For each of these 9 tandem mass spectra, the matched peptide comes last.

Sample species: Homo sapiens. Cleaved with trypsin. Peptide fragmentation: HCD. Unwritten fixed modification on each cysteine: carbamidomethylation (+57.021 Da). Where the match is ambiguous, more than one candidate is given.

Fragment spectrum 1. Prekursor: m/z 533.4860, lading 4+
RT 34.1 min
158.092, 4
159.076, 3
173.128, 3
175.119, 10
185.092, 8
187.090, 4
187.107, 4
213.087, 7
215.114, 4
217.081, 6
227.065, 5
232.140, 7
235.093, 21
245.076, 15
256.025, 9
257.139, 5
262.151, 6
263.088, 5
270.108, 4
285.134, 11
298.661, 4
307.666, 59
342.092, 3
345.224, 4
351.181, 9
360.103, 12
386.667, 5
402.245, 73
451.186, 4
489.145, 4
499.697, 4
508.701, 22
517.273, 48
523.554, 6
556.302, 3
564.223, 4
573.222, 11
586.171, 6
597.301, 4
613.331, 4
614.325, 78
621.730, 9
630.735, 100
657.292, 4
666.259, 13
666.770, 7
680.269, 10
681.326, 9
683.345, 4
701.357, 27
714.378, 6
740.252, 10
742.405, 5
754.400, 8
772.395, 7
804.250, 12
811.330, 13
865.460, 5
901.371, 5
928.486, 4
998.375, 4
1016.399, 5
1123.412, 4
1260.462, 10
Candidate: HFKDEDEDEDVASPDGLGR
Confidence: confident, 99%
Theoretical neutral mass: 2129.9138 Da
Protein's organism: Homo sapiens
Fragment ions:
158.092	y(1)-NH3
159.076	int(AS)
175.119	y(1)
185.092	int(SP)
213.087	int(PD)
215.114	y(2)-NH3
217.081	int(DE-CO)
227.065	int(DE-H2O)
232.140	y(2)
245.076	int(DE)
257.139	a(2)
270.108	int(PDG)
285.134	b(2)
298.661	y(6)-H2O 2+
307.666	y(6) 2+
342.092	int(DED-H2O)
345.224	y(3)
351.181	y(7) 2+
360.103	int(DED)
386.667	b(6) 2+
402.245	y(4)
451.186	b(7) 2+
489.145	int(DEDE)
499.697	b(8)-H2O 2+
508.701	b(8) 2+
517.273	y(5)
573.222	b(9) 2+
597.301	y(6)-NH3
614.325	y(6)
621.730	b(10)-H2O 2+
630.735	b(10) 2+
657.292	b(5)
680.269	b(11) 2+
683.345	y(7)-H2O
701.357	y(7)
772.395	y(8)
901.371	b(7)
998.375	b(8)-H2O
1016.399	b(8)
1260.462	b(10)

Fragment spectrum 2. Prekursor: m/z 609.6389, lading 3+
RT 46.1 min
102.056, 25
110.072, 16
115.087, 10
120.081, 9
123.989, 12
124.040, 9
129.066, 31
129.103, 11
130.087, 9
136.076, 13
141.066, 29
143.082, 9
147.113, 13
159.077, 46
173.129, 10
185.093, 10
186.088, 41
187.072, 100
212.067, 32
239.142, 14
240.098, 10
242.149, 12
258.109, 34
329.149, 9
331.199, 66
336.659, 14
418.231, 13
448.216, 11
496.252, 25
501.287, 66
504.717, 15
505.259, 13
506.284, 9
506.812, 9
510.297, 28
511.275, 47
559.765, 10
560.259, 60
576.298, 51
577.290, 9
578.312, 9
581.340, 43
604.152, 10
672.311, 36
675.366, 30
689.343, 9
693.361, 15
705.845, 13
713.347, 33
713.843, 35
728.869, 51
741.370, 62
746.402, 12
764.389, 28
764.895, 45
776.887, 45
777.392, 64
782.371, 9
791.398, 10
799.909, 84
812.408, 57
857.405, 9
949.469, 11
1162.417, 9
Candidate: (+42.01)-GEAAAERPGEAAVASSPSK
Confidence: fairly confident, 90%
Theoretical neutral mass: 1825.8806 Da
Protein's organism: Homo sapiens
Fragment ions:
102.056	imm. E
129.103	y(1)-H2O
130.087	y(1)-NH3
147.113	y(1)
240.098	int(GEA-H2O)
242.149	int(AAV)
258.109	int(GEA)
331.199	y(3)
418.231	y(4)
505.259	y(5)
576.298	y(6)
675.366	y(7)
693.361	y(14) 2+
728.869	y(15) 2+
746.402	y(8)
764.389	y(16) 2+
764.895	y(16) 2+ isotope
791.398	y(17)-NH3 2+
799.909	y(17) 2+

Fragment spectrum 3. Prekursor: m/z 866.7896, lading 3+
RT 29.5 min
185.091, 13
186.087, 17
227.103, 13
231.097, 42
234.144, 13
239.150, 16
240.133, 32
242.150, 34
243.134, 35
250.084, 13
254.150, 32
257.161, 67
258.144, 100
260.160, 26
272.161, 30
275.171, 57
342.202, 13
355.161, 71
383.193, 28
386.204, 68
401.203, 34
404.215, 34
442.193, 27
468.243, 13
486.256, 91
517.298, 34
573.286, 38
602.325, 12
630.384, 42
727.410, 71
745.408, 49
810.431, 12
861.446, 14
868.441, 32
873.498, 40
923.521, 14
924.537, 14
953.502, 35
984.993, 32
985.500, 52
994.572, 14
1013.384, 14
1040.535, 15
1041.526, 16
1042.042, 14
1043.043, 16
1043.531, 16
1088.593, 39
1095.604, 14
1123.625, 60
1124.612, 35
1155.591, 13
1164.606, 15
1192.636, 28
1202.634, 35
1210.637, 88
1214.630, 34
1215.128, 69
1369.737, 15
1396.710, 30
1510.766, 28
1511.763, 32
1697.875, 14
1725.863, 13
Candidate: AVTELGRPVAESWNSQKDLLEQK
Confidence: confident, 99%
Theoretical neutral mass: 2597.3449 Da
Protein's organism: Homo sapiens
Fragment ions:
231.097	int(TE)
243.134	int(EL)
254.150	b(3)-H2O
257.161	y(2)-H2O
258.144	y(2)-NH3
272.161	b(3)
275.171	y(2)
342.202	int(DLL)
383.193	b(4)-H2O
386.204	y(3)-H2O
401.203	b(4)
404.215	y(3)
517.298	y(4)
630.384	y(5)
727.410	b(7)
745.408	y(6)
873.498	y(7)
923.521	b(9)
984.993	b(18) 2+
985.500	b(18) 2+ isotope
994.572	b(10)
1041.526	b(19) 2+
1043.043	y(18) 2+
1088.593	y(9)
1123.625	b(11)
1155.591	y(20)-NH3 2+
1192.636	b(12)-H2O
1202.634	y(10)
1210.637	b(12)
1214.630	y(21) 2+
1215.128	y(21) 2+ isotope
1396.710	b(13)
1510.766	b(14)
1511.763	b(14) isotope
1725.863	b(16)

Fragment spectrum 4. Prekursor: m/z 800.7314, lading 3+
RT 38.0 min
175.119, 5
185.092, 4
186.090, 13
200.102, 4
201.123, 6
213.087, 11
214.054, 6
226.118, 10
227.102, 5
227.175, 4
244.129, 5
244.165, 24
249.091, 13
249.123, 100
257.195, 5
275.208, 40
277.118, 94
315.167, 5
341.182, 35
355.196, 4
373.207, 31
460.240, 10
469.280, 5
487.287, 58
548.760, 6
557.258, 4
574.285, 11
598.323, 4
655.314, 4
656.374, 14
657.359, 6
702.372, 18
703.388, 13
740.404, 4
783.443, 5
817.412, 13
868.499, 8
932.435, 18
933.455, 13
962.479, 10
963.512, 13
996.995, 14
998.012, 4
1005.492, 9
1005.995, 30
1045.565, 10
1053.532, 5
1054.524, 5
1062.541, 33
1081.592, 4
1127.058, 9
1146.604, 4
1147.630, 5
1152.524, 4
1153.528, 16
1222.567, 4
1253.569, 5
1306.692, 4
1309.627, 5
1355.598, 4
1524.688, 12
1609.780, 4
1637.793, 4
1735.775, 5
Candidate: FEISAIRDLTTGYDDSQPDKK picked at isotope +1
Confidence: fairly confident, 90%
Theoretical neutral mass: 2398.1652 Da
Protein's organism: Homo sapiens
Fragment ions:
185.092	int(PD-CO)
201.123	int(IS)
213.087	int(PD)
226.118	int(QP)
244.129	int(DK)
249.123	a(2)
257.195	y(2)-H2O
275.208	y(2)
277.118	b(2)
341.182	int(PDK)
373.207	y(3)-NH3
469.280	y(4)-H2O
487.287	y(4)
598.323	y(5)-NH3
702.372	y(6)
817.412	y(7)
932.435	y(8)
996.995	y(18)-NH3 2+
1005.492	b(18) 2+
1005.995	b(18) 2+ isotope
1045.565	b(9)
1053.532	y(19)-NH3 2+
1127.058	b(20) 2+
1146.604	b(10)
1152.524	y(10)
1153.528	y(10) isotope
1253.569	y(11)

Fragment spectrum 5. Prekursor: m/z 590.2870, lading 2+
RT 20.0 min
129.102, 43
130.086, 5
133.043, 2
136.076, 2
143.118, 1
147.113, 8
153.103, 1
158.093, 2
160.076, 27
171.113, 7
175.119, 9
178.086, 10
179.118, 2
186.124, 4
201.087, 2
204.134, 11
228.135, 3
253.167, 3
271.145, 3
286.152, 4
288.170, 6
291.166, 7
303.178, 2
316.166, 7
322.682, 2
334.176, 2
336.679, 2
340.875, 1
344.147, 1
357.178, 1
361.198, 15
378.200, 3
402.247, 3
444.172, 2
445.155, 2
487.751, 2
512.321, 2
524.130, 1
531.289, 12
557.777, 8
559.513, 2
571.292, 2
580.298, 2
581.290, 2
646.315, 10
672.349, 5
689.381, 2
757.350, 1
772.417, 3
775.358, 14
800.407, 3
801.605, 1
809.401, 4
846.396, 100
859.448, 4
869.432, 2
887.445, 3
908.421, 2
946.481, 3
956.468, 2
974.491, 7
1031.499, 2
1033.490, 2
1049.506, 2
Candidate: (+42.01)-YKAEDEVQR
Confidence: confident, 99%
Theoretical neutral mass: 1178.5568 Da
Fragment ions:
136.076	imm. Y
158.093	y(1)-NH3
175.119	y(1)
178.086	a(1)
201.087	int(AE)
228.135	int(VQ)
286.152	y(2)-NH3
303.178	y(2)
316.166	b(2)-H2O
334.176	b(2)
344.147	int(DEV)
357.178	int(EVQ)
402.247	y(3)
445.155	int(AEDE)
487.751	y(8) 2+
531.289	y(4)
646.315	y(5)
757.350	y(6)-H2O
775.358	y(6)
846.396	y(7)
974.491	y(8)

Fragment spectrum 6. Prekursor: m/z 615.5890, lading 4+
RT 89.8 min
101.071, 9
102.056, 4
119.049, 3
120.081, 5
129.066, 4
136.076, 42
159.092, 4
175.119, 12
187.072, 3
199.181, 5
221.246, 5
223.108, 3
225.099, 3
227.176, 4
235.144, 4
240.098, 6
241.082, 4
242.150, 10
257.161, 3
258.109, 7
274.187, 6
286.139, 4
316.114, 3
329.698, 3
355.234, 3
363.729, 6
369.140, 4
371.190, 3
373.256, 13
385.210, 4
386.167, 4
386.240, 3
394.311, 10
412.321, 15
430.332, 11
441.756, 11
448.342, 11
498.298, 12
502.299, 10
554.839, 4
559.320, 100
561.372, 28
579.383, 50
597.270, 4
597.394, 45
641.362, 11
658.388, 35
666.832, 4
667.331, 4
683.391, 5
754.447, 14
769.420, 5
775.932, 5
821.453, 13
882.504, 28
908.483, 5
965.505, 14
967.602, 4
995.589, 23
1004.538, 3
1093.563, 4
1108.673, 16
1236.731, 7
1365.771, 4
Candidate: LLREELQLLQEQGSYVGEVVR picked at isotope +1
Confidence: fairly confident, 90%
Theoretical neutral mass: 2457.3227 Da
Protein's organism: Homo sapiens
Fragment ions:
101.071	imm. Q
102.056	imm. E
136.076	imm. Y
175.119	y(1)
187.072	int(GE)
199.181	a(2)
227.176	b(2)
240.098	int(QE-H2O)
242.150	int(LQ)
257.161	y(2)-NH3
258.109	int(QE)
274.187	y(2)
286.139	int(VGE)
329.698	y(6) 2+
355.234	int(LQL)
371.190	int(ELQ)
373.256	y(3)
385.210	int(VGEV)
386.167	int(QEQ)
441.756	b(7) 2+
498.298	b(8) 2+
502.299	y(4)
554.839	b(9) 2+
559.320	y(5)
641.362	b(5)
658.388	y(6)
666.832	y(12)-H2O 2+
667.331	y(12)-H2O 2+ isotope
683.391	b(11) 2+
754.447	b(6)
775.932	b(13) 2+
821.453	y(7)
882.504	b(7)
908.483	y(8)
965.505	y(9)
995.589	b(8)
1093.563	y(10)
1108.673	b(9)
1236.731	b(10)
1365.771	b(11)

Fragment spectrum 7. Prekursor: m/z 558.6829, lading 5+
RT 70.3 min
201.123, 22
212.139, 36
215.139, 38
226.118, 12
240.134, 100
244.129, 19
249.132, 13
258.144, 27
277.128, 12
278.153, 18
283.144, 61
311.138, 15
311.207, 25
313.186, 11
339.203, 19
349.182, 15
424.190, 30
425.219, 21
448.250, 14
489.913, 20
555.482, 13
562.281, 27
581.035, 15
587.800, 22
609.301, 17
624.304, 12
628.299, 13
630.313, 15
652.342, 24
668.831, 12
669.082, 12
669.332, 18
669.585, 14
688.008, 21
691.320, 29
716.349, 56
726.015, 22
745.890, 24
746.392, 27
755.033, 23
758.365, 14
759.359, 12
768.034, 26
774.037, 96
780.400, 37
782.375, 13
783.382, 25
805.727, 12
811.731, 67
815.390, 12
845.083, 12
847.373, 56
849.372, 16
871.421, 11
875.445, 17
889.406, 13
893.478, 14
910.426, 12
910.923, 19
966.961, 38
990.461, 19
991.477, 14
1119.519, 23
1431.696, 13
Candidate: VGTVIGSN(+0.98)KLEQMPSKEDAIEHFMK
Confidence: fairly confident, 95%
Theoretical neutral mass: 2788.3776 Da
Protein's organism: Homo sapiens
Fragment ions:
201.123	int(TV)
240.134	b(3)-H2O
244.129	int(N(+0.98)K)
258.144	b(3)
278.153	y(2)
313.186	int(PSK)
339.203	b(4)-H2O
425.219	y(3)
562.281	y(4)
624.304	y(10) 2+
691.320	y(5)
716.349	y(12) 2+
726.015	y(18) 3+
755.033	y(19) 3+
774.037	y(20) 3+
811.731	y(21) 3+
875.445	y(7)
910.426	y(15) 2+
910.923	y(15) 2+ isotope
966.961	y(16) 2+
990.461	y(8)
1119.519	y(9)
1431.696	y(12)

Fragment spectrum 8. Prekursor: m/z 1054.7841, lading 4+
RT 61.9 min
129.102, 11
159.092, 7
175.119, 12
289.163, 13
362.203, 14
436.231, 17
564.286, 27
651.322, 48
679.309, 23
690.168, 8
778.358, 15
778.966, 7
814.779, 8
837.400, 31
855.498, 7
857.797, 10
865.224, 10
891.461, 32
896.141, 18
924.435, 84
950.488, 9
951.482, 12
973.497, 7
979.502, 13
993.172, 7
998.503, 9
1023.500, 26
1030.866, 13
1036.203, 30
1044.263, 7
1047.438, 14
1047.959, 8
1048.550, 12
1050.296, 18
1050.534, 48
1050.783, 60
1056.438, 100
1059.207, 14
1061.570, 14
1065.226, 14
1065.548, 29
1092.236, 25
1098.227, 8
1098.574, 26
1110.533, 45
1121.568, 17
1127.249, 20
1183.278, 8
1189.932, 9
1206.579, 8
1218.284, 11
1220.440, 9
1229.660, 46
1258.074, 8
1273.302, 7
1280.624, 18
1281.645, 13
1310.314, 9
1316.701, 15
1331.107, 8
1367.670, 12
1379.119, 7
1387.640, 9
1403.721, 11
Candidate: GLTKENLVFLAQKLFNNSSSHLEDYSGLSVSWSQFNR
Confidence: confident, 99%
Theoretical neutral mass: 4215.1025 Da
Fragment ions:
159.092	imm. W
175.119	y(1)
289.163	y(2)
436.231	y(3)
564.286	y(4)
651.322	y(5)
814.779	b(22) 3+
837.400	y(6)
855.498	b(8)
857.797	b(23) 3+
896.141	b(24) 3+
924.435	y(7)
950.488	b(25) 3+
979.502	b(26) 3+
998.503	b(27) 3+
1023.500	y(8)
1036.203	b(28) 3+
1050.296	precursor-H2O 4+
1050.534	precursor-NH3 4+
1050.783	precursor-NH3 4+ isotope
1065.226	b(29) 3+
1098.227	b(30) 3+
1110.533	y(9)
1127.249	b(31) 3+
1206.579	y(10)-NH3
1218.284	b(33) 3+
1280.624	y(11)
1331.107	y(23) 2+
1367.670	y(12)
1379.119	y(24)-NH3 2+
1387.640	y(24) 2+

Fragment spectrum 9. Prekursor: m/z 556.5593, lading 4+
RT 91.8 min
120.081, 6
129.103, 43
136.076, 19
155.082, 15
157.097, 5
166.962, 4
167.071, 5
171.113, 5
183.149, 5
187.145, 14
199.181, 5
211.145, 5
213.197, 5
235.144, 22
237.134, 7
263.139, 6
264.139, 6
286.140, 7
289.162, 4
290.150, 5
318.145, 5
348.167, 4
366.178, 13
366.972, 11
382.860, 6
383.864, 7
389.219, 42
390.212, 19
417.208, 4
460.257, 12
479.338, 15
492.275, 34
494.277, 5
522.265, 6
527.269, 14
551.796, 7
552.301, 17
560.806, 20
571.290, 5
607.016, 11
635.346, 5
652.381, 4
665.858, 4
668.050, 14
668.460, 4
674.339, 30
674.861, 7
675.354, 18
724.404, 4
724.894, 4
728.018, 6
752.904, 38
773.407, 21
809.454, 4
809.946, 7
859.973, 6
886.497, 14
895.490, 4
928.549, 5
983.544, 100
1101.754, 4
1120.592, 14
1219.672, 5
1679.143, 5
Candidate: (+43.01)-KYVATLGVEVHPLVFHTNR
Confidence: confident, 99%
Theoretical neutral mass: 2222.1960 Da
Protein's organism: Homo sapiens
Fragment ions:
120.081	imm. F
129.103	int(GV-CO)
136.076	imm. Y
157.097	int(GV)
171.113	int(VA)
183.149	int(PL-CO)
211.145	int(PL)
235.144	int(YV-CO)
237.134	int(VH)
263.139	int(YV)
264.139	y(4) 2+
286.140	int(GVE)
289.162	y(2)
318.145	b(2)-NH3
348.167	int(EVH-H2O)
366.178	int(EVH)
390.212	y(3)
417.208	b(3)-NH3
492.275	y(8) 2+
527.269	y(4)
551.796	y(9)-H2O 2+
552.301	b(10) 2+
560.806	y(9) 2+
665.858	y(11)-H2O 2+
674.339	y(5)
674.861	y(11) 2+
724.404	y(12) 2+
752.904	y(13) 2+
773.407	y(6)
809.454	y(14) 2+
859.973	y(15) 2+
886.497	y(7)
895.490	y(16) 2+
983.544	y(8)
1120.592	y(9)
1219.672	y(10)